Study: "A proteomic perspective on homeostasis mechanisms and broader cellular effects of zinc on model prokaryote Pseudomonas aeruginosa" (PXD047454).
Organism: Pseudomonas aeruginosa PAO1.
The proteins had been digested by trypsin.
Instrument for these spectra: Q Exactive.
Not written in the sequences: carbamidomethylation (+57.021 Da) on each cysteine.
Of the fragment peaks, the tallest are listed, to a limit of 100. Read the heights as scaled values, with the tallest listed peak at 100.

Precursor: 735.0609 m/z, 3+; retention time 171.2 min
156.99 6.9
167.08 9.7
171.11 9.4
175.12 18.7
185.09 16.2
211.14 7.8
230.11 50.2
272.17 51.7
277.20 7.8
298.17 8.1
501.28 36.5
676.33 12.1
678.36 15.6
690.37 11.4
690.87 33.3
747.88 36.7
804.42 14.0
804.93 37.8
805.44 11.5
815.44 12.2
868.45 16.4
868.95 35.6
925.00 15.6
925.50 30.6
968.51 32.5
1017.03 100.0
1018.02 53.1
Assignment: AVPSLQIDGLTGTLSLNPTQR with a sodium ion in place of a proton (+21.982 Da); the site is not settled, 0.40
Observed mass: 2202.161 Da
Peak assignments:
175.12: y1
501.28: y4
815.44: y7
747.88: y14^2
804.42: y15^2
868.45: y16^2
925.00: y17^2
968.51: y18^2
1017.03: y19^2
678.36: y19^3
171.11: b2
167.08: internal-PS-18
185.09: internal-PS
230.11: internal-TQ
925.50: y17^2 iso1